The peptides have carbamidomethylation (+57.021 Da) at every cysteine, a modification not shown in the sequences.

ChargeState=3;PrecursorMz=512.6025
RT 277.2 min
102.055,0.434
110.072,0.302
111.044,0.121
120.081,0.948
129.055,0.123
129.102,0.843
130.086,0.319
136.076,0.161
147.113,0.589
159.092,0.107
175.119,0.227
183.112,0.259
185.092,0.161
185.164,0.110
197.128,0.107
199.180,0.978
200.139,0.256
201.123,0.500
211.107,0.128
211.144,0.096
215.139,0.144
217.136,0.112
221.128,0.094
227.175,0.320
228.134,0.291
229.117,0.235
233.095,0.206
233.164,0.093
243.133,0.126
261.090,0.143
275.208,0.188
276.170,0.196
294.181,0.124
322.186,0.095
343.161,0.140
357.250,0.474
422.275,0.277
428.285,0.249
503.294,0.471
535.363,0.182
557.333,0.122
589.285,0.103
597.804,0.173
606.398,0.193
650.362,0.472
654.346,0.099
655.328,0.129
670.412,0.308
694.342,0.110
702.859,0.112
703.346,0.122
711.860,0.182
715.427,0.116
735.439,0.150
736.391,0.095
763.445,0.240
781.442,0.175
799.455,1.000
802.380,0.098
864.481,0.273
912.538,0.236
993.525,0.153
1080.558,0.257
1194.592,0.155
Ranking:
#1 IN(deam)LNSEEEALFKK	secure, 98%
Monoisotopic mass: 1534.7879 Da
Mass error: -1.4 ppm
Intensity explained: 42%
Organism: Homo sapiens
Neutral mass: 1534.786 Da
Residues the ladder does not order: none
Explained peaks:
| m/z | ion |
|---|---|
| 102.055 | immonium E |
| 120.081 | immonium F |
| 129.102 | y1-H2O |
| 130.086 | y1-NH3 |
| 147.113 | y1 |
| 201.123 | a2 |
| 211.107 | b2-H2O |
| 229.117 | b2 |
| 275.208 | y2 |
| 343.161 | int N(deam)LN |
| 422.275 | y3 |
| 535.363 | y4 |
| 589.285 | y10-NH3(2+) |
| 597.804 | y10(2+) |
| 606.398 | y5 |
| 654.346 | y11(2+) |
| 702.859 | y12-H2O(2+) |
| 703.346 | y12-NH3(2+) |
| 711.860 | y12(2+) |
| 735.439 | y6 |
| 864.481 | y7 |
| 993.525 | y8 |
| 1080.558 | y9 |
| 1194.592 | y10 |

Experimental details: Taxon: Homo sapiens. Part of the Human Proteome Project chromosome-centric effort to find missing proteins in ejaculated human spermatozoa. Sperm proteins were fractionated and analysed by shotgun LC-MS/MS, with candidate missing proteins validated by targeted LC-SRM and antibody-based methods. Experimental condition: material: ejaculated spermatozoa. For digestion, trypsin was used. Method used for fragmentation: HCD.